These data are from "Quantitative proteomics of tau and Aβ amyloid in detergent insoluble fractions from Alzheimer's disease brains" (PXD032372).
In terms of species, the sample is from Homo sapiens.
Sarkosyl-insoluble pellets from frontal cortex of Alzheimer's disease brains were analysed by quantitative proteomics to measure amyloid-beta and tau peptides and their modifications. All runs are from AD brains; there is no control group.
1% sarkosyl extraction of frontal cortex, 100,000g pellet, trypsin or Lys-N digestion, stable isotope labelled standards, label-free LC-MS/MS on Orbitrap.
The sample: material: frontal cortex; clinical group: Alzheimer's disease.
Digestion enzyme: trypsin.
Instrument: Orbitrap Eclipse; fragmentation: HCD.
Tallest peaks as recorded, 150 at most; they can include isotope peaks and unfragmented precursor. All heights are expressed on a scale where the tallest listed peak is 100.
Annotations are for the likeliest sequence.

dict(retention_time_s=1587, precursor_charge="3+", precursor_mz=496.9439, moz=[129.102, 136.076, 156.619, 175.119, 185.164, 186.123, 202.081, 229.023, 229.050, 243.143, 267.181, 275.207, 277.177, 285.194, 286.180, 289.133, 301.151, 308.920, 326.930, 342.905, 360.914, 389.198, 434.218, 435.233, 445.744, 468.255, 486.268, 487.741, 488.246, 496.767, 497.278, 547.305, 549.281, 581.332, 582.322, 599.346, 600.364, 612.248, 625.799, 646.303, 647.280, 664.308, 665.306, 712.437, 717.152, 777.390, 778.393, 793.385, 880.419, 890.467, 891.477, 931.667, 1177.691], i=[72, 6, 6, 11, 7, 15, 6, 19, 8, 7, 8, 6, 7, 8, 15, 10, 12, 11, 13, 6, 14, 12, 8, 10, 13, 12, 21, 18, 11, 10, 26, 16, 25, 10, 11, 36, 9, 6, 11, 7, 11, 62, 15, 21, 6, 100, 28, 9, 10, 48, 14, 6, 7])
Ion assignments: y6 (777.39) | y1-H2O (129.10) | y5 (664.31) | y7 (890.47) | b6 (599.35) | y6 isotope (778.39) | y4 (549.28) | b7 (712.44) | b5 (486.27) | b2 (186.12) | y5 isotope (665.31) | y7 isotope (891.48) | y7 2+ (445.74) | b5-H2O (468.26) | y6 2+ (389.20) | internal-VNS (301.15) | b6-NH3 (582.32) | y5-NH3 (647.28) | internal-C(+57.02)K (289.13) | b6-H2O (581.33) | y3 (435.23) | b3-H2O (267.18) | b3 (285.19) | y5-H2O (646.30) | internal-NS (202.08) | y2 (275.21)
Proposed sequence: GKVNSIIIDNC(+57.02)KK [0.99]
Calculated monoisotopic mass: 1487.8130 Da; Precursor mass error: -2.1 ppm; Bonds covered: 9 of 12; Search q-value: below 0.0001; Species: Homo sapiens; Observed mass: 1487.810 Da; Residues whose order the peaks leave open: G1-K2, N4-S5